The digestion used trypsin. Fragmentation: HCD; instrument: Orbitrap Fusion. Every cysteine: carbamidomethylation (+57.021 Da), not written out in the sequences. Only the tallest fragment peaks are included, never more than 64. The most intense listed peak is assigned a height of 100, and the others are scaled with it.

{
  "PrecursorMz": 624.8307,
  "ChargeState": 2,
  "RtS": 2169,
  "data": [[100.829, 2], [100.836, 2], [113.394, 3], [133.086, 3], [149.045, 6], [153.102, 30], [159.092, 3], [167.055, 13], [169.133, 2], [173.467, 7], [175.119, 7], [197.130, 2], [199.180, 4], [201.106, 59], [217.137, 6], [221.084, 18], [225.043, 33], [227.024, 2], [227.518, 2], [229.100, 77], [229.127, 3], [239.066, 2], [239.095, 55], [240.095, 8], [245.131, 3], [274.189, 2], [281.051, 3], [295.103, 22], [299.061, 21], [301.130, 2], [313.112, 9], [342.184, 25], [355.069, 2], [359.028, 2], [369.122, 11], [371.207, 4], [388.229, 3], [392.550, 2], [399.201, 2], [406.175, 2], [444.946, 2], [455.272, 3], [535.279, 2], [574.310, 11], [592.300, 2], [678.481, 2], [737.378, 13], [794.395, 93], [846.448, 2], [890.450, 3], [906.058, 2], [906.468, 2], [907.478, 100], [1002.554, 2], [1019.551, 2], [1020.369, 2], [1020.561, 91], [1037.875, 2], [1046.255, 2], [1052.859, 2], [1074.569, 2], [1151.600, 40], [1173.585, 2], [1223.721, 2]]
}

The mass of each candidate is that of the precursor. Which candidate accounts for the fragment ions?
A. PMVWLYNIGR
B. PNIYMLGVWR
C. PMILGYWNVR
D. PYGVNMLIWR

Answer: C
Per candidate, the matched b and y ions number 4 for A, 2 for B, 12 for C and 2 for D.

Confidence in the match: 99%
Assignments: 159.09 imm(W), 175.12 y1, 201.11 a2, 217.14 internal-MI-CO, 229.10 b2, 245.13 internal-MI, 274.19 y2, 301.13 internal-WN, 342.18 b3, 371.21 y3-NH3, 388.23 y3, 455.27 b4, 574.31 y4, 737.38 y5, 794.40 y6, 890.45 y7-NH3, 907.48 y7, 1020.56 y8, 1151.60 y9